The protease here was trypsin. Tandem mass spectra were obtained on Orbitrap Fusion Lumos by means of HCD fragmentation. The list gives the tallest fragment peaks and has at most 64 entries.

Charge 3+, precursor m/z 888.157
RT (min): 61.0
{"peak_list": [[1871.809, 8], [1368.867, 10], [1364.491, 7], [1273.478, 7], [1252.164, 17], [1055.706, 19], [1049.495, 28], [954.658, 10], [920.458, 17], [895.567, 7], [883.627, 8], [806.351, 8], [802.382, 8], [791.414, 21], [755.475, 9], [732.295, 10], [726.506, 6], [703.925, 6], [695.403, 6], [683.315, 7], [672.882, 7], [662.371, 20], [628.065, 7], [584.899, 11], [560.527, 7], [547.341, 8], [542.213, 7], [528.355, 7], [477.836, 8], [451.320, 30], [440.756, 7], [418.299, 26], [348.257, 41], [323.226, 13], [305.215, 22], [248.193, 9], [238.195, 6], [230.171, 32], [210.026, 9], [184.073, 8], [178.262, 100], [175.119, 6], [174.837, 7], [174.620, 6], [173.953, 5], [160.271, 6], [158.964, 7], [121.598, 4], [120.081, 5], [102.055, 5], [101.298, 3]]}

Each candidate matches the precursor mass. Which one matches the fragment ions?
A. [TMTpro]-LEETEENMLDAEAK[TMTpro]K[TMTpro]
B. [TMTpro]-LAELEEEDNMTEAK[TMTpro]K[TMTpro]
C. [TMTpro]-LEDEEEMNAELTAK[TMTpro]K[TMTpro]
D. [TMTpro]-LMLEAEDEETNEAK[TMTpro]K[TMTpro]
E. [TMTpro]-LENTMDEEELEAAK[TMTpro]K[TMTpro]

C, i.e. [TMTpro]-LEDEEEMNAELTAK[TMTpro]K[TMTpro].

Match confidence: 99%
Ion assignments: 451.320 y1 +K[TMTpro] | 883.627 y2 +K[TMTpro] | 954.658 y3 +A | 477.836 y3²⁺ | 1055.706 y4 +T | 528.355 y4²⁺ | 584.899 y5²⁺ +L | 1368.867 y7 +AE | 418.299 b1 +[TMTpro]-L | 547.341 b2 +E | 662.371 b3 +D | 791.414 b4 +E | 920.458 b5 +E | 1049.495 b6 +E | 102.055 immonium E | 305.215 cleaved tag